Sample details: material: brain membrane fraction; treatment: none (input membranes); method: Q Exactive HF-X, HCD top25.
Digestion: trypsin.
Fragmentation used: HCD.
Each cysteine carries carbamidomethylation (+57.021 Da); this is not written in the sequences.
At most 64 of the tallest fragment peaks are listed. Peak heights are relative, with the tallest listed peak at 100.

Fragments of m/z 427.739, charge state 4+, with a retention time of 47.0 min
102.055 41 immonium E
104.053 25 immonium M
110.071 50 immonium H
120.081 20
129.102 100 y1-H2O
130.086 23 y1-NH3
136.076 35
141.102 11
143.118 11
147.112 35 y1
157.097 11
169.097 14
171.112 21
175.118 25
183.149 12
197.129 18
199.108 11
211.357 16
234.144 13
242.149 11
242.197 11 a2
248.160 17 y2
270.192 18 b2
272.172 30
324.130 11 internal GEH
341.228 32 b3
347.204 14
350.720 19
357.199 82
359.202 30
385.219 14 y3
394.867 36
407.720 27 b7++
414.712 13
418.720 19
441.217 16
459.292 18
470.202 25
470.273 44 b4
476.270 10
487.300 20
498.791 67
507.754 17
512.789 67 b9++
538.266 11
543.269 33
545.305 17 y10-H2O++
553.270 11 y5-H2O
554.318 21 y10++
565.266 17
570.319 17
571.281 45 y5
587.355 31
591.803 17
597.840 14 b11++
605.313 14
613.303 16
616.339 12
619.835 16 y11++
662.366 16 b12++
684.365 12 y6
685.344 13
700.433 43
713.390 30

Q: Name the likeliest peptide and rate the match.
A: RIAEMGRPILGEHTK
Estimated probability: 99%
Another precursor seems to contribute: TPAWDPEKPSR, charge 3, m/z 428.55; its peaks: 175.118 [y1], 199.108 [b2], 359.202 [y3], 487.300 [y4], 616.339 [y5], 713.390 [y6]